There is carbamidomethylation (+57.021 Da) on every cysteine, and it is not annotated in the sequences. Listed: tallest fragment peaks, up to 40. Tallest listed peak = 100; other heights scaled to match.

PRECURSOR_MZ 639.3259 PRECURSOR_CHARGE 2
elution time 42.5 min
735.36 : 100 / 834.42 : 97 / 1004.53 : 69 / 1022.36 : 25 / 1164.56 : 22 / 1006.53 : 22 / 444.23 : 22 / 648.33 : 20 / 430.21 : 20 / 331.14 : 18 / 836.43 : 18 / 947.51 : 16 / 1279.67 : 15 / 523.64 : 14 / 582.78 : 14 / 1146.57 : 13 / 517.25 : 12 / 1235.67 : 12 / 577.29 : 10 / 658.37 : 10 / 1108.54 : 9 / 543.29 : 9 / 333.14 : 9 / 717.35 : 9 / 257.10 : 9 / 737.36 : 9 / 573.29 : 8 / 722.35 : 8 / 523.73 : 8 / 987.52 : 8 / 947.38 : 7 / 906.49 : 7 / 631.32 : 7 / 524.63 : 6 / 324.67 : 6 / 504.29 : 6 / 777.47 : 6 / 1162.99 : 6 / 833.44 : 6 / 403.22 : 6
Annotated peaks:
y7	735.36
y8	834.42
y10	1004.53
y11	1164.56
b4	444.23
y6	648.33
internal CGIV	430.21
b3	331.14
y9	947.51
y11++	582.78
y11-H2O	1146.57
y5	577.29
b5	543.29
y7-H2O	717.35
y10-NH3	987.52
y6++	324.67
Top candidate: ICGIVSASDISR
Certainty: 0.99
Error: -5.7 ppm; Intensity explained: 65%; Bond coverage: 7 of 11; Precursor neutral mass: 1276.637 Da; Order not shown by the fragments: S8-R12

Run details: Digestion enzyme: trypsin. Data acquired on timsTOF Pro.